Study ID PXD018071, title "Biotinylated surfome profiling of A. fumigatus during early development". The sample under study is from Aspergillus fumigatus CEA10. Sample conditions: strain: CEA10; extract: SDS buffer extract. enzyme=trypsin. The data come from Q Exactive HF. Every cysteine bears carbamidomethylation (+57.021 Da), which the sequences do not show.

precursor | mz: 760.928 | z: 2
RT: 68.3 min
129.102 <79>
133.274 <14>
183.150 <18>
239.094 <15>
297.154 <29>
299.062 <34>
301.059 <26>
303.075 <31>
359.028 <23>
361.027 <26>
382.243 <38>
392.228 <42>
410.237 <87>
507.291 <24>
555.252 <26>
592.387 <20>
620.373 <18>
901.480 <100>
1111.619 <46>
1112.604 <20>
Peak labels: 901.480 = y8, 1111.619 = y10, 297.154 = b3, 410.237 = b4, 507.291 = b5, 620.373 = b6, 129.102 = y1-H2O, 392.228 = b4-H2O, 382.243 = a4, 555.252 = int. PGWVD
Proposed peptide: [Gln->pyro-Glu]-QGKLPIPGWVDTVK
Confidence: 0.90
Alternatives: none in contention
Mods: cyclisation to pyroglutamate on the N-terminus | Formula: C72H113N17O19 | Calculated mass: 1519.8399 Da | Matched intensity: 68% | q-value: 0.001 | Protein match: 40S ribosomal protein S19 (RPS19, A0A229Y203) | Position in protein: 25-38 | Species: Aspergillus fumigatus